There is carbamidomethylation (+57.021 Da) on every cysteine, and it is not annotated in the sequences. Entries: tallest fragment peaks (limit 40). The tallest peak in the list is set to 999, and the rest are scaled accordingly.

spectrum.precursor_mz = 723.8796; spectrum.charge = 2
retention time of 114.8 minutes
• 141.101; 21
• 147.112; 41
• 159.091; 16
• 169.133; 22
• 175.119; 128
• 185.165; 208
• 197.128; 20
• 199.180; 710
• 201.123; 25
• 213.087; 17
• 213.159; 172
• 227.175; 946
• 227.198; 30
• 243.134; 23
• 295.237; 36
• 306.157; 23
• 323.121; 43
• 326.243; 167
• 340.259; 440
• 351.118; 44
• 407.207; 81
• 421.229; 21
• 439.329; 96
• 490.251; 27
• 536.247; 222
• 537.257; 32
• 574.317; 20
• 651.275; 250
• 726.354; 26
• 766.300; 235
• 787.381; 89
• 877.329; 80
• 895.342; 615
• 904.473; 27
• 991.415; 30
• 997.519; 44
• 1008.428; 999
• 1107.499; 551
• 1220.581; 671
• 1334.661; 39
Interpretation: IILVIEDDETMR
Conf.: 99%
Peak annotations:
y(1)	175.119
y(2)	306.157
y(3)	407.207
y(4)	536.247
y(5)	651.275
y(6)	766.300
y(7)	895.342
y(8)	1008.428
y(9)	1107.499
y(10)	1220.581
b(2)	227.175
b(3)	340.259
b(4)	439.329
y(7)-18	877.329
a(2)	199.180
LV-28 internal	185.165
LV internal	213.159
IE internal	243.134
ILV internal	326.243

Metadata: Experimental condition: organism: Bdellovibrio bacteriovorus; material: cells; extract: whole cell extract; method: Q Exactive, HCD, 120 min gradient. The protease used was trypsin. Fragmentation was done with HCD.